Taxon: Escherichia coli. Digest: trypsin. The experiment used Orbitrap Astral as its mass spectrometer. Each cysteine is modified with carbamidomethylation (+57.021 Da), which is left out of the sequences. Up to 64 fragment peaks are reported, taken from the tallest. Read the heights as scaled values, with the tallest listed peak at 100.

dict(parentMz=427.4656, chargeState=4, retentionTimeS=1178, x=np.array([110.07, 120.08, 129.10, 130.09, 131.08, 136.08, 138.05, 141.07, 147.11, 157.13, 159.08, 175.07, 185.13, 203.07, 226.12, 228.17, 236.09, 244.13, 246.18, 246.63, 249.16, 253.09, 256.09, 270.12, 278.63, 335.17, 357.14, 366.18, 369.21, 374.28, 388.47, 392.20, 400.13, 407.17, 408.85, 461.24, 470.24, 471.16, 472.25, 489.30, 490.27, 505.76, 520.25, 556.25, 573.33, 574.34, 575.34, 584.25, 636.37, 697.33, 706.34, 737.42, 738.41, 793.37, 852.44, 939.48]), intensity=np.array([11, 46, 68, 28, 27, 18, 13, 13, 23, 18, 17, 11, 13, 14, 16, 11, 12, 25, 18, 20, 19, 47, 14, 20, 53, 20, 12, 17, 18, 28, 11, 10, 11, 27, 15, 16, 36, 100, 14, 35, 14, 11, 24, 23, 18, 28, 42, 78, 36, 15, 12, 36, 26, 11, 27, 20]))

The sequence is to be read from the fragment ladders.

With a charge of 4+, the precursor at m/z 427.4656 amounts to 1705.833 Da as a neutral molecule.

From the C-terminus, the y series, with water plus one proton (19.018) as its origin:
y1 147.11: +128.09 = K
y2 246.18: +99.07 = V
y3 374.28: +128.10 = K
y4 489.30: +115.02 = D
y5 636.37: +147.07 = F
y6 737.42: +101.05 = T
y7 852.44: +115.02 = D
y8 939.48: +87.04 = S
Remaining mass between the last y ion and MH+: 767.36 = a gap that this step does not resolve

b ladder, read from the N-terminal end, beginning with a proton (1.007):
b 471.16: +470.15 = a gap that this step does not resolve
b 584.25: +113.09 = L/I
b 697.33: +113.08 = L/I

Across the two ladders, b 697.33 to the complement of y 939.48: 71.04 = A

From these steps alone: <470.15>LLASDTFDKVK. Any L could be I.

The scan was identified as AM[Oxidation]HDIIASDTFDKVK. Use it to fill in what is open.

470.15 Da is AM[Oxidation]HD, whose residues add up to 470.158.
Its calculated mass is 1705.835 Da, and the precursor gives 1705.833.

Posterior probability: 98%
Assignments:
147.11  y1+
246.18  y2+
374.28  y3+
489.30  y4+
636.37  y5+
737.42  y6+
369.21  y6++
852.44  y7+
939.48  y8+
470.24  y8++
505.76  y9++
471.16  b4+
236.09  b4++
584.25  b5+
697.33  b6+
129.10  y1-H2O+
130.09  y1-NH3+
228.17  y2-H2O+
461.24  y8-H2O++
407.17  b4-CH4SO+
520.25  b5-CH4SO+
556.25  a5+
131.08  internal-AS-CO
141.07  internal-AS-H2O
157.13  internal-IA-CO
159.08  internal-AS
175.07  internal-SD-CO
185.13  internal-IA
203.07  internal-SD
244.13  internal-DK
253.09  internal-HD
366.18  internal-HDI
400.13  internal-M[Oxidation]HD
490.27  internal-FDKV
110.07  imm(H)
120.08  imm(F)